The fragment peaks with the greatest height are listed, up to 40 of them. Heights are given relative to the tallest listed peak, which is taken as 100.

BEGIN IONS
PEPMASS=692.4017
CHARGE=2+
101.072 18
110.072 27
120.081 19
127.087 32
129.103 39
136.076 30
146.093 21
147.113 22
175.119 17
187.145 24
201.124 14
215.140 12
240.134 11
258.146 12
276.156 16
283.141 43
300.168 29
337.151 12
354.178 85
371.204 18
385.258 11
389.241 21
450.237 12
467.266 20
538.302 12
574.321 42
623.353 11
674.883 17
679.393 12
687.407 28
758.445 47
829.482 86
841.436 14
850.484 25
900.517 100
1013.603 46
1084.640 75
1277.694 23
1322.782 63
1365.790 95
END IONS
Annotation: y1 +K = 147.11 | y2 +E = 276.16 | y3 +I = 389.24 | y5 +GQ = 574.32 | y6 +L = 687.41 | y7 +A = 758.45 | y8 +A = 829.48 | y9 +A = 900.52 | y10 +L = 1013.60 | y11 +A = 1084.64 | b2 +QK(carb) = 300.17 | b3 +A = 371.20 | y1-H2O = 129.10 | y2-H2O = 258.15 | b2-NH3 = 283.14 | b3-NH3 = 354.18 | b4-NH3 = 467.27 | b5-NH3 = 538.30 | b7-H2O = 679.39 | b9-NH3 = 850.48 | a1 = 101.07
Rank 1: QK(carb)ALAAALGQIEK - highly likely
PTMs: carbamylation on K2
Elemental formula: C60H106N18O19
Precursor error: +0.5 ppm
Share of listed intensity explained: 63%
Source protein: Protein RecA (recA, A0AB37VF55)
Protein positions: 8-20
Measured neutral mass: 1382.789 Da
Stretches of unproven order: Q1-K2, G9-Q10

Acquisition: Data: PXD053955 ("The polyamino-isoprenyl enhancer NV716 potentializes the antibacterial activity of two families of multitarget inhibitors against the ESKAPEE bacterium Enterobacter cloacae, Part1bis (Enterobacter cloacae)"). The sample analysed here came from Enterobacter cloacae. Sample conditions: strain: ATCC 23355; material: cell lysate; extract: streptavidin enrichment of click-labelled proteins. Enzyme: trypsin. The data come from Q Exactive Plus. Where isotope peaks gave a fragment's charge, it was converted to its singly charged m/z.